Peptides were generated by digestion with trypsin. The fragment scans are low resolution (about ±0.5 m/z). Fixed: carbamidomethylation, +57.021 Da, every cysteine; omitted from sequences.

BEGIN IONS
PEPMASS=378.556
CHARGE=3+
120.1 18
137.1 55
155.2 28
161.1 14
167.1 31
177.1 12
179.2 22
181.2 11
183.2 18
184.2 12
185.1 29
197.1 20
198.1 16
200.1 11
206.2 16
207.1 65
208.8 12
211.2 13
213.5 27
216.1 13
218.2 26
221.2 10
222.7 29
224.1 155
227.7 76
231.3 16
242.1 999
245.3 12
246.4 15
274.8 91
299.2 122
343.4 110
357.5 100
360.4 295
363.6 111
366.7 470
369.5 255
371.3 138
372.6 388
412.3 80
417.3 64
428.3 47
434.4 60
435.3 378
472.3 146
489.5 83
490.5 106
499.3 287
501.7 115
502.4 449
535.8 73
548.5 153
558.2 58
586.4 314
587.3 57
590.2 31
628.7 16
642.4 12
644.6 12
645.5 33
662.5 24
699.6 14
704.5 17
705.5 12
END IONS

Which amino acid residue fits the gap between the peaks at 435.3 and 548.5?
Subtraction gives 113.2, which matches the residue mass of leucine or isoleucine (L/I) (113.1).

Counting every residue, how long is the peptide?
Peptide length = 9 residues.

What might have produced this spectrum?
R[Label:13C(6)15N(4)]GFTNINR[Label:13C(6)15N(4)]K[Label:13C(6)15N(2)] [0.99]

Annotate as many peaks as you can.
155.2 -> y1 | 207.1 -> b2-NH3 | 218.2 -> y3++ | 224.1 -> b2 | 227.7 -> b4-H2O++ | 274.8 -> y4++ | 343.4 -> a3 | 371.3 -> b3 | 372.6 -> p-H2O+++ | 417.3 -> y3-H2O | 435.3 -> y3 | 472.3 -> b4 | 490.5 -> b8++ | 548.5 -> y4 | 586.4 -> b5 | 587.3 -> b5 13C | 662.5 -> y5

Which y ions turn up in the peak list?
y1, y3, y4 and y5.

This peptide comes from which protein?
Large ribosomal subunit protein uL15 (rplO, A6QJ73), residues 64 to 72.

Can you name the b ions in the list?
b2, b3, b4, b5 and b8.

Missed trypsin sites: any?
No missed cleavages.